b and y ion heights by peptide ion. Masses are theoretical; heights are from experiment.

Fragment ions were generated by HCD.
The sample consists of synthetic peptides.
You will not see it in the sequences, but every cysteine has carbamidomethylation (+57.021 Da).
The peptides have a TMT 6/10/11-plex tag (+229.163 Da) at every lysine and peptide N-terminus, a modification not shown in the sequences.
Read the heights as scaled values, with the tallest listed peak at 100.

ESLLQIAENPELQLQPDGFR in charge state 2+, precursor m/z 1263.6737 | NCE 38
175.119 16 y1
322.187 2 y2
359.213 27 b1
379.209 100 y3
446.245 39 b2
494.236 3 y4
559.329 45 b3
591.289 19 y5
672.413 33 b4
719.347 4 y6
800.472 41 b5
832.431 3 y7
913.556 13 b6
960.490 3 y8
984.593 8 b7
1073.574 4 y9
1113.635 6 b8
1227.678 6 b9
1299.669 7 y11
1413.712 3 y12
1542.755 1 y13
1613.792 2 y14

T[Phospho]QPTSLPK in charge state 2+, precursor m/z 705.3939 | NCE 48
376.276 26 y1
411.184 6 b1
473.328 100 y2
586.413 4 y3
673.445 3 y4
774.492 1 y5
871.545 4 y6

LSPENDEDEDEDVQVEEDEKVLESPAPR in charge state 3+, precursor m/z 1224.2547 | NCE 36
175.119 22 y1
272.172 23 y2
343.254 61 b1
430.286 89 b2
440.262 26 y4
527.294 100 y5
613.377 23 y9++
677.898 86 y10++
735.412 24 y11++
769.420 24 y7
770.425 10 b5
799.933 23 y12++
864.454 20 y13++
868.489 22 y8
885.452 53 b6
978.018 26 y15++
1014.494 23 b7
1027.552 71 y16++
1085.065 17 y17++
1129.521 44 b8
1149.587 45 y18++
1207.100 14 y19++
1258.564 18 b9
1271.622 48 y20++
1354.789 29 y10
1373.591 39 b10
1393.656 24 y22++
1617.660 34 b12
1621.239 14 y26++
1727.901 19 y13

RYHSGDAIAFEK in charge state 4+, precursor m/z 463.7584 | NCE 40
343.700 2 b3++
376.276 25 y1
386.271 1 b1
387.216 1 b4++
415.727 3 b5++
473.241 100 b6++
505.318 23 y2
508.759 26 b7++
565.301 6 b8++
600.820 2 b9++
652.387 8 y3
723.424 3 y4
945.474 8 b6
1016.511 3 b7

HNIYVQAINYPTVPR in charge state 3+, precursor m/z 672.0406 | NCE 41
175.119 50 y1
241.140 46 b2++
272.172 36 y2
297.682 67 b3++
367.229 34 b1
371.240 8 y3
379.213 40 b4++
428.748 10 b5++
472.288 15 y4
480.269 5 y8++
481.272 98 b2
492.777 10 b6++
569.341 66 y5
594.356 100 b3
732.404 25 y6
757.419 89 b4
846.447 46 y7
856.488 41 b5
959.531 16 y8
984.546 16 b6
1030.568 16 y9
1055.583 7 b7
1158.627 11 y10

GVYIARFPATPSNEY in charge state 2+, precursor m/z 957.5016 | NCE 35
182.081 10 y1
287.192 79 b1
311.124 6 y2
386.260 83 b2
425.167 9 y3
512.199 5 y4
518.811 10 b7++
549.323 100 b3
567.337 8 b8++
602.856 21 b9++
609.251 63 y5
653.379 38 b10++
662.407 77 b4
701.906 4 b11++
710.299 13 y6
733.445 36 b5
745.422 21 b12++
802.443 41 b13++
866.965 33 b14++
878.389 12 y8
889.546 24 b6
1025.457 3 y9
1036.614 9 b7
1181.559 5 y10
1204.704 6 b9
1252.596 13 y11
1305.752 17 b10
1365.680 7 y12
1528.743 6 y13

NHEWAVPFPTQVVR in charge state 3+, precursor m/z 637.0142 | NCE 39
175.119 11 y1
241.140 9 b2++
274.187 2 y2
305.661 38 b3++
344.213 10 b1
350.211 10 y6++
373.256 3 y3
398.701 54 b4++
423.745 2 y7++
434.219 100 b5++
472.272 1 y8++
481.272 24 b2
483.753 3 b6++
501.314 5 y4
602.362 8 y5
610.315 50 b3
699.415 50 y6
796.394 12 b4
846.483 7 y7
867.431 18 b5
943.536 60 y8
966.500 5 b6
1042.604 3 y9
1113.641 2 y10

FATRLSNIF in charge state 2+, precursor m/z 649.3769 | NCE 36
166.086 13 y1
279.170 10 y2
353.216 28 b4++
377.239 24 b1
409.758 4 b5++
448.276 24 b2
453.274 10 b6++
510.295 100 b7++
549.323 21 b3
566.837 39 b8++
705.424 3 b4
749.430 5 y6
818.509 1 b5
850.478 8 y7
905.541 3 b6
921.515 30 y8
1019.584 14 b7
1132.668 1 b8

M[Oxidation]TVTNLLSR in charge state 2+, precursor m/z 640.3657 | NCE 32
175.119 65 y1
262.151 11 y2
375.235 9 y3
377.206 23 b1
478.253 8 b2
488.319 6 y4
577.322 14 b3
602.362 12 y5
678.369 5 b4
703.410 19 y6
792.412 32 b5
802.478 100 y7
903.526 64 y8
905.496 34 b6
1018.580 16 b7
1105.612 11 b8

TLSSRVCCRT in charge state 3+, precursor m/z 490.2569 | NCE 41
120.066 17 y1
276.167 11 y2
331.218 82 b1
387.737 50 b5++
436.197 28 y3
444.302 84 b2
513.234 11 y8++
517.287 23 b7++
531.334 75 b3
569.776 32 y9++
596.228 100 y4
597.302 20 b8++
618.366 28 b4
695.296 70 y5

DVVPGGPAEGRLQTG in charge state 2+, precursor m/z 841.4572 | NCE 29
305.146 2 y3
345.197 25 b1
444.266 44 b2
543.334 91 b3
570.294 5 y12++
619.828 2 y13++
631.352 16 y6
632.846 9 b11++
689.388 2 b12++
697.408 3 b5
753.417 5 b13++
754.430 6 b6
803.941 6 b14++
922.520 3 b8
928.485 4 y9
985.506 3 y10
1042.528 6 y11
1051.562 5 b9
1139.580 100 y12
1238.649 11 y13
1337.717 12 y14

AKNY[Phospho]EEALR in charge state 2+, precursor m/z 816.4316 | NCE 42
175.119 100 y1
288.203 15 y2
301.207 26 b1
359.240 43 y3
488.283 23 y4
508.273 4 b4++
572.794 13 b5++
617.325 7 y5
637.315 31 b6++
658.465 9 b2
672.834 13 b7++
729.376 6 b8++
772.508 8 b3
860.355 3 y6
974.398 6 y7
1015.538 4 b4
1144.580 4 b5
1273.623 9 b6
1344.660 5 b7
1457.744 10 b8